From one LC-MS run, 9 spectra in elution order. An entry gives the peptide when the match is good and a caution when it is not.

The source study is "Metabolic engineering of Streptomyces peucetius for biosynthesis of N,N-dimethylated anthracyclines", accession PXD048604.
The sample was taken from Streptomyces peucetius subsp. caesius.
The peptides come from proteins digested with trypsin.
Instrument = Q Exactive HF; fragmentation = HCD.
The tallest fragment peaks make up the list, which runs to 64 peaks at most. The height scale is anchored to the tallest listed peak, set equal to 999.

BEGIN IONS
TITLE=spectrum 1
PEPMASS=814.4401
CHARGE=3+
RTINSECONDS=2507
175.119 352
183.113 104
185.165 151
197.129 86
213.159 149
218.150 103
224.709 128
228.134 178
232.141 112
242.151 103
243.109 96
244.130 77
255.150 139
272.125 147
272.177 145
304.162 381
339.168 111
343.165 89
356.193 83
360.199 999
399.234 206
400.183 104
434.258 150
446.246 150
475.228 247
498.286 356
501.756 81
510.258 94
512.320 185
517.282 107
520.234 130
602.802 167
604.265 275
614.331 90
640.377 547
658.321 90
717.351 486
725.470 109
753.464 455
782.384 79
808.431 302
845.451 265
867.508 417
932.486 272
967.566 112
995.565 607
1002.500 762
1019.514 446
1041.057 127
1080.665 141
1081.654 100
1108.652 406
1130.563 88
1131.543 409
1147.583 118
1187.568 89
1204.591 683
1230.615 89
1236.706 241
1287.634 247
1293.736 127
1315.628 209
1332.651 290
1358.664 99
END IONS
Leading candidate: RLELQLNQLQGQSSKLEDQGR with an M+1 precursor, probability 99%
Molecular formula: C101H174N34O36
Calculated monoisotopic mass: 2439.2830 Da
Bonds covered: 18 of 20
Protein match: PspA/IM30 family protein (OGH68_09520, A0ABY6I4D9)
Protein's organism: Streptomyces peucetius
Peak annotations: 175.119 -> y1, 228.134 -> int LN, 232.141 -> y2, 242.151 -> int LQ, 243.109 -> int NQ, 356.193 -> int QLN, 360.199 -> y3, 399.234 -> b3, 434.258 -> b7 2+, 475.228 -> y4, 498.286 -> b8 2+, 510.258 -> y9 2+, 512.320 -> b4, 602.802 -> y11 2+, 604.265 -> y5, 640.377 -> b5, 658.321 -> y12-NH3 2+, 717.351 -> y6, 725.470 -> a6, 753.464 -> b6, 808.431 -> parent-NH3 3+, 845.451 -> y7, 867.508 -> b7, 932.486 -> y8, 967.566 -> a8, 995.565 -> b8, 1019.514 -> y9, 1041.057 -> b18 2+, 1108.652 -> b9, 1147.583 -> y10, 1187.568 -> y11-NH3, 1204.591 -> y11, 1236.706 -> b10, 1293.736 -> b11, 1315.628 -> y12-NH3, 1332.651 -> y12

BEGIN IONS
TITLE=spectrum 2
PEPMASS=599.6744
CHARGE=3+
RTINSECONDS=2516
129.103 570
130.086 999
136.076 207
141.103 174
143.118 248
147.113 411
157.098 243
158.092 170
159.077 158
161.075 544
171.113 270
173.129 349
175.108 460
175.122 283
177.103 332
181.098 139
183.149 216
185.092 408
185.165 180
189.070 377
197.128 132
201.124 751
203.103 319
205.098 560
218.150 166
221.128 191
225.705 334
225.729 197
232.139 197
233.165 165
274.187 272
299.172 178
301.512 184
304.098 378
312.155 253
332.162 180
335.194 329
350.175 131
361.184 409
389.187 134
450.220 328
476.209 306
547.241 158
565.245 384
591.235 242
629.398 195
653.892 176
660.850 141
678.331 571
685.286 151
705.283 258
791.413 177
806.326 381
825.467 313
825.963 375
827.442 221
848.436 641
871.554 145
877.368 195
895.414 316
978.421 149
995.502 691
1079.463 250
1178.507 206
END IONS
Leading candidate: FGGSAAHEK[Carbamidomethyl]LLLANLAK, probability 20%; else FGGSAAH[Carbamidomethyl]EKLLLANLAK, probability 15%; else another sequence or form, probability 65%
Peak annotations for the first candidate: 129.103 -> y1-H2O, 130.086 -> y1-NH3, 147.113 -> y1, 177.103 -> a2, 201.124 -> y2-NH3, 205.098 -> b2, 218.150 -> y2, 299.172 -> int LAN, 629.398 -> y6, 653.892 -> y11 2+, 825.467 -> y16 2+, 825.963 -> b16 2+

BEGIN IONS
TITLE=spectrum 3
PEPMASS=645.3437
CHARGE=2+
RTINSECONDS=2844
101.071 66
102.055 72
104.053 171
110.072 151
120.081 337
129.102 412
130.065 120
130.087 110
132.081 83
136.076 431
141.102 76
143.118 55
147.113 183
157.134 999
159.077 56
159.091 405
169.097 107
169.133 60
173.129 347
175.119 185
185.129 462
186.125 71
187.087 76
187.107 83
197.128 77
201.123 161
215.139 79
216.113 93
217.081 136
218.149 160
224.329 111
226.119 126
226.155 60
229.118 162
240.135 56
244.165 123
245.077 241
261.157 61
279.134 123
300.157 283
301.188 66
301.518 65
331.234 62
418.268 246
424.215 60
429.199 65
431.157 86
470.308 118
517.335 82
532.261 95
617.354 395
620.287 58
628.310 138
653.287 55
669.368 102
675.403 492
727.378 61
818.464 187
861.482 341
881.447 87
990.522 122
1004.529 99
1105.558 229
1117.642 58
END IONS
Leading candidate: no peptide assigned

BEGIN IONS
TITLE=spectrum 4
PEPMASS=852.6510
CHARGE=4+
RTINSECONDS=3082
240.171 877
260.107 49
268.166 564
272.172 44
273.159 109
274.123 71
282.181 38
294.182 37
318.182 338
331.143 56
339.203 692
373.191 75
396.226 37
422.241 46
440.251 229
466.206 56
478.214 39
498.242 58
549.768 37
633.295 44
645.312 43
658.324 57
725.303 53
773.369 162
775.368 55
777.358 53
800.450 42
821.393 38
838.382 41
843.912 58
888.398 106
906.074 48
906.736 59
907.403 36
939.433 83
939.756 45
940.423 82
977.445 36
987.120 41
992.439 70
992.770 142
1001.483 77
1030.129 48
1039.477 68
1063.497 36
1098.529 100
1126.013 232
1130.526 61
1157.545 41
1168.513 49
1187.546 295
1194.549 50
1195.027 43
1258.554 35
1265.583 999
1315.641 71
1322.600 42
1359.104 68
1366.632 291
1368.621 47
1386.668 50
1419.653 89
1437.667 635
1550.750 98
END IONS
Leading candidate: FAVIC[Carbamidomethyl]VAEGAHPAEGSMEYAKGEIDQFGHER with an M+2 precursor, probability 99%
Molecular formula: C148H221N41O48S2
Calculated monoisotopic mass: 3404.5554 Da
Bonds covered: 16 of 30
Protein match: ATP-dependent 6-phosphofructokinase (pfkA, A0ABY6IBV3)
Protein's organism: Streptomyces peucetius
Peak annotations: 318.182 -> b3, 331.143 -> int C[Carbamidomethyl]VA, 373.191 -> int VIC[Carbamidomethyl], 498.242 -> y4, 645.312 -> y5, 658.324 -> y11 2+, 773.369 -> y6, 775.368 -> y13 2+, 888.398 -> y7, 906.074 -> y25 3+, 940.423 -> y16-NH3 2+, 977.445 -> y17 2+, 992.439 -> y27 3+, 992.770 -> y27 3+ 13C, 1001.483 -> y8, 1030.129 -> y28 3+, 1126.013 -> y20 2+, 1130.526 -> y9, 1187.546 -> y10, 1194.549 -> y21 2+, 1315.641 -> y11, 1386.668 -> y12

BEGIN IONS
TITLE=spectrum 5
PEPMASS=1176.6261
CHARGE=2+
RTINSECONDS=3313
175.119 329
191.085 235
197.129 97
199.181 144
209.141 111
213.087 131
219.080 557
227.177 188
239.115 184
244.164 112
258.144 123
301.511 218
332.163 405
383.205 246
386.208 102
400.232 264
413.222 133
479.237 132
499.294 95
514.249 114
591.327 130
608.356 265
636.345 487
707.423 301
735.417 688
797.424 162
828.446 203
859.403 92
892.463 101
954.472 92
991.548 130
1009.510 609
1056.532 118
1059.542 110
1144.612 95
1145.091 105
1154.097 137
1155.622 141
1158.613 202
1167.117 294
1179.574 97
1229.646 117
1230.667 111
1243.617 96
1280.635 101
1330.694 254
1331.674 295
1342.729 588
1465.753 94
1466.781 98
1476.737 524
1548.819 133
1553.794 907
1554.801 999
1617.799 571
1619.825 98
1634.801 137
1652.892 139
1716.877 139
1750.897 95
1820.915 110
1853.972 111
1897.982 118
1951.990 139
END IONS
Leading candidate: STLPNAGRPDIAVVGMAAVMPGAR with an M+1 precursor, probability 90%
Molecular formula: C100H171N31O30S2
Calculated monoisotopic mass: 2350.2250 Da
Bonds covered: 7 of 23
Peak annotations: 175.119 -> y1, 383.205 -> y4-NH3, 400.232 -> y4, 514.249 -> y5-NH3, 797.424 -> b8, 1009.510 -> b10, 1059.542 -> y11, 1158.613 -> y12, 1167.117 -> parent-H2O 2+, 1229.646 -> y13, 1342.729 -> y14, 1554.801 -> y16, 1750.897 -> y18-NH3, 1951.990 -> b20

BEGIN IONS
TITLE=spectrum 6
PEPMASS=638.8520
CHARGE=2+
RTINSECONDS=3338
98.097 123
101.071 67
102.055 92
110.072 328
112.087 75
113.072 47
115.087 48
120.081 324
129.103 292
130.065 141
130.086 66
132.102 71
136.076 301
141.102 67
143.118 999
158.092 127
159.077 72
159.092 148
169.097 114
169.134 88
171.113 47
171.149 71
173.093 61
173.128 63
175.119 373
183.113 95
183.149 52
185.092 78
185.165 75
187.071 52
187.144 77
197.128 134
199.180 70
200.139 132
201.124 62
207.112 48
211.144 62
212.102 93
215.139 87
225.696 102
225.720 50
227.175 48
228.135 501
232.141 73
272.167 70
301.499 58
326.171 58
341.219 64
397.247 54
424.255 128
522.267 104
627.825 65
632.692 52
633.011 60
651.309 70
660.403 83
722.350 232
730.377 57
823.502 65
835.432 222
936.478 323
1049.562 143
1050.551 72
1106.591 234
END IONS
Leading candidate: [Carbamidomethyl]-IGLTIAEEFAR, probability 85%; else another sequence or form, probability 15%
Molecular formula: C57H93N15O18
Calculated monoisotopic mass: 1275.6823 Da
Error: +5.6 ppm
Bonds covered: 8 of 10
Peak annotations: 102.055 -> imm. E, 112.087 -> imm. R-NH3, 120.081 -> imm. F, 143.118 -> a1, 158.092 -> y1-NH3, 171.113 -> b1, 175.119 -> y1, 187.144 -> int LT-CO, 197.128 -> int LT-H2O, 200.139 -> a2, 215.139 -> int LT, 228.135 -> b2, 341.219 -> b3, 424.255 -> b4-H2O, 522.267 -> y4, 651.309 -> y5, 722.350 -> y6, 835.432 -> y7, 936.478 -> y8, 1049.562 -> y9, 1106.591 -> y10

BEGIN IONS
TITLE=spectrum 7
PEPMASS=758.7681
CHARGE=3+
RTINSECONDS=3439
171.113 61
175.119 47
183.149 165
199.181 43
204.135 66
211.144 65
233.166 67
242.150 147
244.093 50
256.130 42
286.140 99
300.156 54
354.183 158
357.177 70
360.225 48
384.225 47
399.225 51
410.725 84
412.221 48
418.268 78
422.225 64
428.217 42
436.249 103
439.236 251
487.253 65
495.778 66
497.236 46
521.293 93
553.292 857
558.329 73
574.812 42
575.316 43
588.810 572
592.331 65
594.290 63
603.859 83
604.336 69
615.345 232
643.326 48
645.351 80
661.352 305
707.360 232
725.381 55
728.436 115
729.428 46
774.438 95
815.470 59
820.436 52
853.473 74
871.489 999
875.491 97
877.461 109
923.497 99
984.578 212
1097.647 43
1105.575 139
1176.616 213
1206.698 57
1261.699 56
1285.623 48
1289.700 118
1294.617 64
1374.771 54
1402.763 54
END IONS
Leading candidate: ARGHVADLGLDAIIPIGGEGTLK with an M+1 precursor, probability 90%
Molecular formula: C100H169N29O31
Calculated monoisotopic mass: 2272.2539 Da
Bonds covered: 15 of 22
Protein match: ATP-dependent 6-phosphofructokinase (pfkA, A0ABY6I228)
Protein's organism: Streptomyces peucetius
Peak annotations: 171.113 -> int VA, 183.149 -> int IP-CO, 211.144 -> int IP, 244.093 -> int GGE, 286.140 -> int VAD, 300.156 -> int ADL, 354.183 -> b7 2+, 357.177 -> int ADLG, 399.225 -> int VADL, 410.725 -> b8 2+, 418.268 -> y4, 422.225 -> b4, 436.249 -> y9 2+, 439.236 -> b9 2+, 495.778 -> b10 2+, 521.293 -> b5, 553.292 -> b11 2+, 588.810 -> b12 2+, 592.331 -> b6, 604.336 -> y6, 645.351 -> b13 2+, 661.352 -> y7, 707.360 -> b7, 774.438 -> y8, 820.436 -> b8, 853.473 -> y9-H2O, 871.489 -> y9, 877.461 -> b9, 984.578 -> y10, 1097.647 -> y11, 1105.575 -> b11, 1176.616 -> b12, 1261.699 -> a13, 1289.700 -> b13, 1402.763 -> b14

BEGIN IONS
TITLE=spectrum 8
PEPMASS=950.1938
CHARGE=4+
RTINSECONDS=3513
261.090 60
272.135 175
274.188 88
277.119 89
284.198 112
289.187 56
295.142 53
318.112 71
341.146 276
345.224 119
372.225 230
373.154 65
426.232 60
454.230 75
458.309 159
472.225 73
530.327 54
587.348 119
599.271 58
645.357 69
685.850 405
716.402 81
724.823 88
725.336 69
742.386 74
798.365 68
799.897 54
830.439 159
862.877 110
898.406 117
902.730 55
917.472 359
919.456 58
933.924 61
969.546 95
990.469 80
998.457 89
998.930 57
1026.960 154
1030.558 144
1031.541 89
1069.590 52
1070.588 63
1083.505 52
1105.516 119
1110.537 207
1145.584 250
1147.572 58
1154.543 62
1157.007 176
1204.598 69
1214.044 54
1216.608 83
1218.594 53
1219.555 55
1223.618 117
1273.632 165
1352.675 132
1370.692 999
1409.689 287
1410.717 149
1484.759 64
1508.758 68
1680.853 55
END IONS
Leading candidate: RN[Deamidated]DKSTSTVDVDEFEAAEGMELPGADLSNEELAVR with an M+2 precursor, probability 90%
Molecular formula: C157H251N43O64S
Calculated monoisotopic mass: 3794.7429 Da
Bonds covered: 23 of 34
Protein match: DUF4193 domain-containing protein (OGH68_27990, A0ABY6IGF3)
Protein's organism: Streptomyces peucetius
Peak annotations: 261.090 -> int ME, 272.135 -> b2, 274.188 -> y2, 277.119 -> int EF, 284.198 -> int LAV, 318.112 -> int EGM, 341.146 -> int PGAD, 345.224 -> y3, 454.230 -> int PGADL, 458.309 -> y4, 587.348 -> y5, 599.271 -> b16 3+, 685.850 -> y13 2+, 716.402 -> y6, 724.823 -> b13 2+, 742.386 -> y14 2+, 798.365 -> b14 2+, 830.439 -> y7, 862.877 -> b15 2+, 898.406 -> b16 2+, 917.472 -> y8, 933.924 -> b17 2+, 998.457 -> b18 2+, 1026.960 -> b19 2+, 1030.558 -> y9, 1105.516 -> b10, 1145.584 -> y10, 1157.007 -> b21 2+, 1204.598 -> b11, 1216.608 -> y11, 1273.632 -> y12, 1352.675 -> y13-H2O, 1370.692 -> y13

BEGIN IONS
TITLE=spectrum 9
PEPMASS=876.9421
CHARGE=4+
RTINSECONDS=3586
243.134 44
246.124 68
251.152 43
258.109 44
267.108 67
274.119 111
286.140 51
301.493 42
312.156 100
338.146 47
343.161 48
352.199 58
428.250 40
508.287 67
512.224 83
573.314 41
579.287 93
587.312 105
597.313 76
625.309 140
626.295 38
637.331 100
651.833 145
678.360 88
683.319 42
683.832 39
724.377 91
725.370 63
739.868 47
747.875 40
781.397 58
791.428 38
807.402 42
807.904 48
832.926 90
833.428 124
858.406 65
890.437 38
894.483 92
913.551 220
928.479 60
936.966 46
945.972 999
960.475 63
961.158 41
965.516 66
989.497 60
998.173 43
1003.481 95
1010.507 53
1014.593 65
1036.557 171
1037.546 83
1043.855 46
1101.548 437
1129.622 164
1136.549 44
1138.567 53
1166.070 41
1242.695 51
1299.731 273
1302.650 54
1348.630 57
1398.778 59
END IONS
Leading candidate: SWTHLVGIAAHEPVDPESVLPSSWRDEVYAR with an M+1 precursor, probability 99%
Molecular formula: C158H235N43O48
Calculated monoisotopic mass: 3502.7270 Da
Bonds covered: 18 of 30
Peak annotations: 246.124 -> a2, 251.152 -> int HL, 267.108 -> int HE, 274.119 -> b2, 312.156 -> int PVD, 338.146 -> int AHE, 352.199 -> int THL, 508.287 -> y4, 512.224 -> b4, 587.312 -> b11 2+, 597.313 -> a5, 625.309 -> b5, 626.295 -> y10-NH3 2+, 637.331 -> y5, 651.833 -> b12 2+, 683.319 -> y11 2+, 724.377 -> b6, 739.868 -> y12 2+, 781.397 -> b7, 807.402 -> b15 2+, 807.904 -> b15 2+ 13C, 832.926 -> y14 2+, 833.428 -> y14 2+ 13C, 890.437 -> y7-H2O, 894.483 -> b8, 936.966 -> y16-H2O 2+, 945.972 -> y16 2+, 960.475 -> y26 3+, 965.516 -> b9, 998.173 -> y27 3+, 1003.481 -> y17 2+, 1036.557 -> b10, 1043.855 -> y28 3+, 1101.548 -> y19 2+, 1166.070 -> y20 2+, 1302.650 -> b12, 1348.630 -> y11-NH3